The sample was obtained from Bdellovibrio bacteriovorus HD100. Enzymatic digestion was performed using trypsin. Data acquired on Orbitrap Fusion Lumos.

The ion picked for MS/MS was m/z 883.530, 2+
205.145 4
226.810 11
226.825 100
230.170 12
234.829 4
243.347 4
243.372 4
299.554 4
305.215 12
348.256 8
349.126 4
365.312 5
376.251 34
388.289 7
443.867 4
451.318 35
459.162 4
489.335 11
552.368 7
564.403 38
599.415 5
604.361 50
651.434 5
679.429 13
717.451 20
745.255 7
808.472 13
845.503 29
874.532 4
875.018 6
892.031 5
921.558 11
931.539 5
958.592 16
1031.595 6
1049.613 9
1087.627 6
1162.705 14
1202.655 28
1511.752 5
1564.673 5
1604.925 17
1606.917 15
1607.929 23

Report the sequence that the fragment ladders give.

The precursor ion (m/z 883.530, charge 2+) has a neutral mass of 1765.045 Da.

With water plus a proton (19.018) as the starting point, the y ladder from the C-terminus reads:
y1 451.318: +432.300 = K(+304.21)
y2 564.403: +113.085 = L/I
y3 679.429: +115.026 = D
y4 808.472: +129.043 = E
y5 921.558: +113.086 = L/I
y6 1049.613: +128.055 = Q
y7 1162.705: +113.092 = L/I
End of the y ladder to MH+: 603.35 = a gap that this step does not resolve

Here is the b series, read from the N-terminus and starting from a proton (1.007):
b1 376.251: +375.244 = A with the terminal +304.21
b2 489.335: +113.084 = L/I
b3 604.361: +115.026 = D
b4 717.451: +113.090 = L/I
b5 845.503: +128.052 = Q
b6 958.592: +113.089 = L/I
b7 1087.627: +129.035 = E
b8 1202.655: +115.028 = D
From the last b ion to the whole peptide (MH+ - H2O): 545.39 = a gap (could be K(+304.21) + L/I, in either order)

The match is the peptide (+304.21)-AIDIQLEDLK(+304.21). Its calculated mass is 1765.048 Da. The masses do not tell L from I, so that choice is not read from the ladders.

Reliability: 0.99
Ions assigned:
y1 451.318
y2 564.403
y3 679.429
y4 808.472
y5 921.558
y6 1049.613
y7 1162.705
b1 376.251
b2 489.335
b3 604.361
b4 717.451
b5 845.503
b6 958.592
b7 1087.627
b8 1202.655
y6-H2O 1031.595
a1 348.256
parent-H2O^2+ 874.532
parent-NH3^2+ 875.018
intact tag 305.215